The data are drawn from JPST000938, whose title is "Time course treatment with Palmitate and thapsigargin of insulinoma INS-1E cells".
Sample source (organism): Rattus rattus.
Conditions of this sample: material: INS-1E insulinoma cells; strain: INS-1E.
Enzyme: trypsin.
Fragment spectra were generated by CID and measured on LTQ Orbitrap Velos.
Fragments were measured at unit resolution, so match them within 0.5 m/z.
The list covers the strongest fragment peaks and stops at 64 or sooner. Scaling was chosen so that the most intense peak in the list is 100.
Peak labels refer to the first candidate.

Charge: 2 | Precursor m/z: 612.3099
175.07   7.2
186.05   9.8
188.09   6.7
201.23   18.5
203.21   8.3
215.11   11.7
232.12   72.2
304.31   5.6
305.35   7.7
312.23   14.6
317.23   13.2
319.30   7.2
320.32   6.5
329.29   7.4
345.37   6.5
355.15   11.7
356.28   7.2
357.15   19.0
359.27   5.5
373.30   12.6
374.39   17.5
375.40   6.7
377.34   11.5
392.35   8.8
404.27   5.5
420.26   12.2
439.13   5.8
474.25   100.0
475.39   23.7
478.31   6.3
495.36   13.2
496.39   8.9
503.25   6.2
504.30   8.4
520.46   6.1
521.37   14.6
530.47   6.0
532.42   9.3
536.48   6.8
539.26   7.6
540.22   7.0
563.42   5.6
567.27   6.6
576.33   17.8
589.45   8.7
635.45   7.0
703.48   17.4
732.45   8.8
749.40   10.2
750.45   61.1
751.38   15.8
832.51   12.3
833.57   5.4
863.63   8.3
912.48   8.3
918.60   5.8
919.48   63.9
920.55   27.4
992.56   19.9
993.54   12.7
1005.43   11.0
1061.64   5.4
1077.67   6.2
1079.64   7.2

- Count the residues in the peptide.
  Residue count: 8.

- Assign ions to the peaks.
  175.07  y1 +R
232.12  y2 +G
474.25  y4 +LE
589.45  y5 +D
703.48  y6 +N
832.51  y7 +E
392.35  b1 +(itraq8)-S
521.37  b2 +E
635.45  b3 +N
750.45  b4 +D
863.63  b5 +L
992.56  b6 +E
215.11  y2-NH3
503.25  b2-H2O
732.45  b4-H2O
475.39  y4 13C
751.38  b4 13C
833.57  y7 13C
993.54  b6 13C

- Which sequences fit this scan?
  (itraq8)-SENDLEGR 0.99

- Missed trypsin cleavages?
  None present.

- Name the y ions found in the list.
  y1, y2, y4, y5, y6 and y7.